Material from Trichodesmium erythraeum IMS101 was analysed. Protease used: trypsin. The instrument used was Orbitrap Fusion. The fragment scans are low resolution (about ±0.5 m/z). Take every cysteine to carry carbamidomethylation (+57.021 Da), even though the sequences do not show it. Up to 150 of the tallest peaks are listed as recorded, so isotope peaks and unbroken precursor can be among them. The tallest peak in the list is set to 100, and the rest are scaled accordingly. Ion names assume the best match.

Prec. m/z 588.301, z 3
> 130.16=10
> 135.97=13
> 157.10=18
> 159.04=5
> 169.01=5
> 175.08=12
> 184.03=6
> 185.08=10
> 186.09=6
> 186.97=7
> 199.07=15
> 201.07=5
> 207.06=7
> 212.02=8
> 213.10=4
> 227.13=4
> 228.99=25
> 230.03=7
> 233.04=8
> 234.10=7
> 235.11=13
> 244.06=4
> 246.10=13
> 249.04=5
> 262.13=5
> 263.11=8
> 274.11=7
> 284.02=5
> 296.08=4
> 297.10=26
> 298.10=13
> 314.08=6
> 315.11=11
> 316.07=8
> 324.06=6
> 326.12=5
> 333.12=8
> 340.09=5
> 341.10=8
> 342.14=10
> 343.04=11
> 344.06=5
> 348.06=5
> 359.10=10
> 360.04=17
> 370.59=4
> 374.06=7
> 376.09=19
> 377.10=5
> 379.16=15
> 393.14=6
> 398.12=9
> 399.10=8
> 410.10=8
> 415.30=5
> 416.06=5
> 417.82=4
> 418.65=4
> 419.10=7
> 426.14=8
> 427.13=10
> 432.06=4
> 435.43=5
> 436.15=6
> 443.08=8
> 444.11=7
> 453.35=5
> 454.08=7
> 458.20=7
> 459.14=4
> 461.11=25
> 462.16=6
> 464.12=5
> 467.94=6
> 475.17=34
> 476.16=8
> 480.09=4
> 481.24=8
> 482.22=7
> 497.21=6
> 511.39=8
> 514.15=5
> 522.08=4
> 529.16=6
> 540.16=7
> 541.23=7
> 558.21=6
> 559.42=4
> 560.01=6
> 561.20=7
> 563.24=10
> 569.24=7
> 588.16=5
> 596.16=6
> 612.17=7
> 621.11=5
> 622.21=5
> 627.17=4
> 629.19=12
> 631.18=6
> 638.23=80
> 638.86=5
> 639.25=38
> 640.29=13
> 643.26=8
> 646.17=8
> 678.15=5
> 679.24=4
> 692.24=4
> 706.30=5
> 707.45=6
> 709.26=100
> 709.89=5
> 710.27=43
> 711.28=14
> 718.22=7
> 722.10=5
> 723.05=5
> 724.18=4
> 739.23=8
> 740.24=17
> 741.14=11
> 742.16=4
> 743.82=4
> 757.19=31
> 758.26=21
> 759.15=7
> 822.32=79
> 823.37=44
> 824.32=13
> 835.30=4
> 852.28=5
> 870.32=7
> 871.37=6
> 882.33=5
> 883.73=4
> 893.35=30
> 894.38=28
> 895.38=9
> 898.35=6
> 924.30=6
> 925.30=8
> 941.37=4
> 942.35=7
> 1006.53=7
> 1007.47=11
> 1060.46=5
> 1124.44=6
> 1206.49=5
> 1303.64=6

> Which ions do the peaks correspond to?
135.97: Imm-Y, 157.10: y1-H2O, 175.08: y1, 212.02: b2-NH3, 228.99: b2, 244.06: y2-H2O, 262.13: y2, 343.04: b3-NH3, 359.10: y3-NH3, 360.04: b3, 376.09: y3, 377.10: y3 iso1, 443.08: b4-H2O, 461.11: b4, 475.17: y4, 476.16: y4 iso1, 540.16: b5-H2O, 558.21: b5, 563.24: b11(2+), 612.17: b6-NH3, 629.19: b6, 638.23: y5, 709.26: y6, 739.23: b7-H2O, 740.24: b7-NH3, 757.19: b7, 822.32: y7, 823.37: y7 iso1, 870.32: b8, 893.35: y8, 941.37: b9, 1006.53: y9

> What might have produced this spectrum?
NNMTPAQLALAYVNSR
Estimated probability: 99%
Not ruled out: none close

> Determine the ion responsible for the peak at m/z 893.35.
m/z 893.35: y8, the last 8 residues (ALAYVNSR), charge 1+.